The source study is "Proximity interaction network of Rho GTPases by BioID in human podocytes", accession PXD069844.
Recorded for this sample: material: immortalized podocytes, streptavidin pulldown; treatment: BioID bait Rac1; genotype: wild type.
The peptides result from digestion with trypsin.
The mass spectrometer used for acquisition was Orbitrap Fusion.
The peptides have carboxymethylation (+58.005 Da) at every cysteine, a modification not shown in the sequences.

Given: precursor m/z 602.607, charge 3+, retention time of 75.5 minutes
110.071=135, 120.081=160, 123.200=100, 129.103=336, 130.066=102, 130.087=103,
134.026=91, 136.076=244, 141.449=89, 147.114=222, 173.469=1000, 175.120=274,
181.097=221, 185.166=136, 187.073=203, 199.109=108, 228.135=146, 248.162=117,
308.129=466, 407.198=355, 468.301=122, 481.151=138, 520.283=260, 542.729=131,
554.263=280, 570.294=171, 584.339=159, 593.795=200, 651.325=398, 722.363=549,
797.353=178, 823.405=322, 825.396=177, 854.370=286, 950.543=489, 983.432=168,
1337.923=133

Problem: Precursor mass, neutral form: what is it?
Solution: The calculation (m/z − 1.00728) × 3 returns 1804.799 Da.

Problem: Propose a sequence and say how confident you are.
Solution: SSEHINEGETAMLVCK, confident, 99%

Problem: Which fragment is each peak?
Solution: 147.114 = y_1+ | 308.129 = y_2+ | 407.198 = y_3+ | 520.283 = y_4+ | 651.325 = y_5+ | 722.363 = y_6+ | 823.405 = y_7+ | 554.263 = b_5+ | 797.353 = b_7+ | 854.370 = b_8+ | 542.729 = b_10++ | 129.103 = y_1-H2O+ | 130.087 = y_1-NH3+ | 187.073 = int EG | 228.135 = int IN | 110.071 = immonium H

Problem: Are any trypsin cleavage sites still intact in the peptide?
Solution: None present.

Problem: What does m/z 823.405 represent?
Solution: m/z 823.405 is identified as y_7+, representing the last 7 residues (TAMLVCK), charge 1+.

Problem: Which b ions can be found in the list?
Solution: b5, b7, b8 and b10.